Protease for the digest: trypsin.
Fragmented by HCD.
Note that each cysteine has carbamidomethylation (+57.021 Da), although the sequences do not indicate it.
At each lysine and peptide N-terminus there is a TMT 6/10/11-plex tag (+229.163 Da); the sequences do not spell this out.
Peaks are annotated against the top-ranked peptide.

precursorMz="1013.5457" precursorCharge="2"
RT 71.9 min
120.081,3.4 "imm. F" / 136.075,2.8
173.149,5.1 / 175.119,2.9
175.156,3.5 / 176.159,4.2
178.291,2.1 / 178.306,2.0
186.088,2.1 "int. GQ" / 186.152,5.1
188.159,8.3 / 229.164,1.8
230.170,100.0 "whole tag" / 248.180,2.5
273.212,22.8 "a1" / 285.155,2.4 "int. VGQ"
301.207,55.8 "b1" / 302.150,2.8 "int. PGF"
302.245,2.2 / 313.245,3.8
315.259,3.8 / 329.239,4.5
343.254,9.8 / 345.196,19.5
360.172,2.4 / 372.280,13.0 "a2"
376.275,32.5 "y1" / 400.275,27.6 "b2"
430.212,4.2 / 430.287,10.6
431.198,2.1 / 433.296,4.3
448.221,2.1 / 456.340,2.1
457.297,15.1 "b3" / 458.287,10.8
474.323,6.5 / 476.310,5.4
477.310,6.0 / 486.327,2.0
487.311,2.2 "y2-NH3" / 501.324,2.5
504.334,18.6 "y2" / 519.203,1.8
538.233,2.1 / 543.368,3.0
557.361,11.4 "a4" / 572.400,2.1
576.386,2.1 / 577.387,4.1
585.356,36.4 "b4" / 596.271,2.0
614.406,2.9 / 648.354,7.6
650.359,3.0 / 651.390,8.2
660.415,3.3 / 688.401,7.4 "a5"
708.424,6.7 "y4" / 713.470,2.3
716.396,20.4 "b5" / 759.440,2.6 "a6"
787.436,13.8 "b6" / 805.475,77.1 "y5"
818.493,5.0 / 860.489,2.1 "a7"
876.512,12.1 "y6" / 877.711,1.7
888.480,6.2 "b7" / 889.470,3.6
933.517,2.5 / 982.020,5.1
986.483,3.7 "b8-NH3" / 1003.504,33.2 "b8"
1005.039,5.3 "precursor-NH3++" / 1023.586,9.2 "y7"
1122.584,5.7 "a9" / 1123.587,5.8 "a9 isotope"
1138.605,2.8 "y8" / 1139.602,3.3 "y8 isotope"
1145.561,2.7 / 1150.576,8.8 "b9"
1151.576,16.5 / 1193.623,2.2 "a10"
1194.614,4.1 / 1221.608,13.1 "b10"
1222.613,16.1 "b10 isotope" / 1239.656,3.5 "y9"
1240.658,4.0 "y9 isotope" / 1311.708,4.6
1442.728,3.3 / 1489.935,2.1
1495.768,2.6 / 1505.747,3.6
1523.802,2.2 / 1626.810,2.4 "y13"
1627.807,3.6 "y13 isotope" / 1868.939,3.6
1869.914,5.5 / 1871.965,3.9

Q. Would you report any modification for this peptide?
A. No, nothing to report.

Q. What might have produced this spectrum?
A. AVGQMATDFAPGFQK (confidence 0.99)

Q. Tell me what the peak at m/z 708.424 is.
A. The m/z 708.424 peak is y4, meaning the last 4 residues (GFQK), charge 1+.